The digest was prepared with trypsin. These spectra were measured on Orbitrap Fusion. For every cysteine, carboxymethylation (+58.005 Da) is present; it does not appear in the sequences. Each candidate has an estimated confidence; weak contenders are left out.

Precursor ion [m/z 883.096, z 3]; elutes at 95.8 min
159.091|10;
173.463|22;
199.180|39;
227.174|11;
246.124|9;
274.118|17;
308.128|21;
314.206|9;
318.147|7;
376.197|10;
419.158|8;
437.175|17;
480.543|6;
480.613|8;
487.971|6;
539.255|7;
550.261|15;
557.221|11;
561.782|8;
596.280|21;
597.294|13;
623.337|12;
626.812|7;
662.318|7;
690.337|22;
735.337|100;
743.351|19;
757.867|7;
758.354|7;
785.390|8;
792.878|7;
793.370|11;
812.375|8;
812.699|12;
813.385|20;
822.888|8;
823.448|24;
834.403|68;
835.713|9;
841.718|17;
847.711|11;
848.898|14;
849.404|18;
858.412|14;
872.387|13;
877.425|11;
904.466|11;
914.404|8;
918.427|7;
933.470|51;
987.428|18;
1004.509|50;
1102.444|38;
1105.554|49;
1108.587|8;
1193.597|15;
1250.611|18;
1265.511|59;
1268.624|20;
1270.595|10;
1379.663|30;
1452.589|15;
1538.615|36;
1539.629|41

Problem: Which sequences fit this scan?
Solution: LMLQHISPSDAGEYTAVVGQLECK
Confidence in the match: high

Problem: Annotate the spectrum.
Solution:
308.128,y2 +CK
437.175,y3 +E
550.261,y4 +L
735.337,y6 +GQ
834.403,y7 +V
933.470,y8 +V
1004.509,y9 +A
1105.554,y10 +T
1268.624,y11 +Y
623.337,b5
823.448,b7 +IS
561.782,b10^2 +PSD
1193.597,b11 +A
597.294,b11^2
1250.611,b12 +G
1379.663,b13 +E
690.337,b13^2
419.158,y3-H2O
812.375,y15-NH3^2
813.385,b15-H2O^2
848.898,b16-H2O^2
849.404,b16-NH3^2
877.425,precursor-NH3^3
557.221,internal PSDAGE